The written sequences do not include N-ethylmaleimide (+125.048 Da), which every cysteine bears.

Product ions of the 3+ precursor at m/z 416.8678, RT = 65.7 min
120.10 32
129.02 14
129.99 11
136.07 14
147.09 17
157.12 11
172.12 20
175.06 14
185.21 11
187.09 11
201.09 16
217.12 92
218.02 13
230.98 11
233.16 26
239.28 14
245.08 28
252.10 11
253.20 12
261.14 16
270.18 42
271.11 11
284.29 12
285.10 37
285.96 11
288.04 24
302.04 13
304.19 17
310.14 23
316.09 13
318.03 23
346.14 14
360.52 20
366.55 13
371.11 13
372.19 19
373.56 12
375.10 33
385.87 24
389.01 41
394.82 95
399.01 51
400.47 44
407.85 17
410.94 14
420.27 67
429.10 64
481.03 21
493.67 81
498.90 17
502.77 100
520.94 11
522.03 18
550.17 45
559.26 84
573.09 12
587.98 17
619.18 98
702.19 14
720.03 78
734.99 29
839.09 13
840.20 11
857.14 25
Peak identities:
- y1, 147.09
- y2, 375.10
- y3, 522.03
- y4, 619.18
- y4++, 310.14
- y5++, 360.52
- y6++, 429.10
- y7++, 502.77
- y8++, 559.26
- b2, 245.08
- b5++, 316.09
- y1-H2O, 129.02
- a2, 217.12
- precursor-H2O+++, 410.94
- imm(F), 120.10
Hits:
  MIFHTPFCK	high
PTMs: only the fixed ones
Formula: C59H85N13O13S2
Monoisotopic mass: 1247.5831 Da
Error: -1.2 ppm
Protein match: Hydroxymethylglutaryl-CoA synthase, mitochondrial (Hmgcs2, P54869)
Location: 298-306
Species: Mus musculus
Specificity: one end was not made by the enzyme
Order not fixed by the main ion series: none

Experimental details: Digestion protease: trypsin. Spectra from Orbitrap Fusion Lumos, fragmentation method HCD. Fragment m/z values are accurate only to about 0.5.